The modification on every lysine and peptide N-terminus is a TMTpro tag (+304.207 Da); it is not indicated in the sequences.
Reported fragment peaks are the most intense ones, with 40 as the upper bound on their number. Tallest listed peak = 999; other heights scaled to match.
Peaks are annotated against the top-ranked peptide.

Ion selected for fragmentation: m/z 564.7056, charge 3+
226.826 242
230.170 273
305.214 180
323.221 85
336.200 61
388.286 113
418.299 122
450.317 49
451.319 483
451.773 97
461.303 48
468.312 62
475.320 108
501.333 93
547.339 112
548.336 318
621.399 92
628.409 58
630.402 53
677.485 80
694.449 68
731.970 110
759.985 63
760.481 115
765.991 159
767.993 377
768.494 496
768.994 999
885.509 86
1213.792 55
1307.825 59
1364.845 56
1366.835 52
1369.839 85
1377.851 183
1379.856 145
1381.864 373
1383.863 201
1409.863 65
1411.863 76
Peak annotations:
  451.319 y1 +K
  677.485 y3 +LL
  323.221 b3++ +ALR
  451.773 b5++ +QE
  621.399 b8++ +LLL
  628.409 b3-NH3
  885.509 b5-NH3
  305.214 cleaved tag
Ranked matches:
1. ALRQELLLK, probable, 90%
Elemental formula: C65[13C]14H140N16[15N]4O19
Calculated mass: 1691.0955 Da
Error: -0.3 ppm
Backbone bonds with an ion: 4 of 8
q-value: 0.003
Measured neutral mass: 1691.095 Da
Residues the ladder does not order: A1-R3, Q4-E5

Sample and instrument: The peptides result from digestion with trypsin. Acquisition was done on Orbitrap Fusion Lumos.